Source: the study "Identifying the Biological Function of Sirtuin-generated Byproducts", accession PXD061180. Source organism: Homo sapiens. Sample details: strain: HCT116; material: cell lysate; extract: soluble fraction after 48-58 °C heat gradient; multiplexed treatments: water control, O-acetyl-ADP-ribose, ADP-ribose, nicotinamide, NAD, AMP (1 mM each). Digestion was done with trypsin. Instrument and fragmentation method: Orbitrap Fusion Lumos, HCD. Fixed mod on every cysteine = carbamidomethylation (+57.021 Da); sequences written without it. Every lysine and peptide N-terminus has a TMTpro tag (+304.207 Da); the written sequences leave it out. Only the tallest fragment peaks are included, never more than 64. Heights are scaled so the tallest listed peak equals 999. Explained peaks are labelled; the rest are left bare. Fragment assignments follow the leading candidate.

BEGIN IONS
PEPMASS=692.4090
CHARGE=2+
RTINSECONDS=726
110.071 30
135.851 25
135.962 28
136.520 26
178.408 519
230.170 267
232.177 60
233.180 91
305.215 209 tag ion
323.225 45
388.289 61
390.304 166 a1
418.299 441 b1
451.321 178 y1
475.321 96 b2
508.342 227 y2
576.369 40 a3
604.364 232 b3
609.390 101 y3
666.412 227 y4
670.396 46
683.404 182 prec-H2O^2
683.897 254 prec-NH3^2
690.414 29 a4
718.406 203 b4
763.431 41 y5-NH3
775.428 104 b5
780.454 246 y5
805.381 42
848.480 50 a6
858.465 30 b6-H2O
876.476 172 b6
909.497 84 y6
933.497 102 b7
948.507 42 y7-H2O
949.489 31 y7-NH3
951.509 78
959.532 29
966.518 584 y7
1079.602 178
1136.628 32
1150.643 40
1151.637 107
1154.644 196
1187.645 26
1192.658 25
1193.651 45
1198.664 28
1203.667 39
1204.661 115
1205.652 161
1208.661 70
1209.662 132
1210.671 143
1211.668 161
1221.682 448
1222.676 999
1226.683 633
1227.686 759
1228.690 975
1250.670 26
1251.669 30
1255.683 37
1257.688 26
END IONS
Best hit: LGENGTGK - 0.99
Explained intensity: 38%
Bonds covered: 7 of 7
Protein match: ATP-binding cassette sub-family E member 1 (ABCE1, P61221)
Taxon: Homo sapiens
Cleavage: one end was not made by the enzyme
Order not fixed by the main ion series: none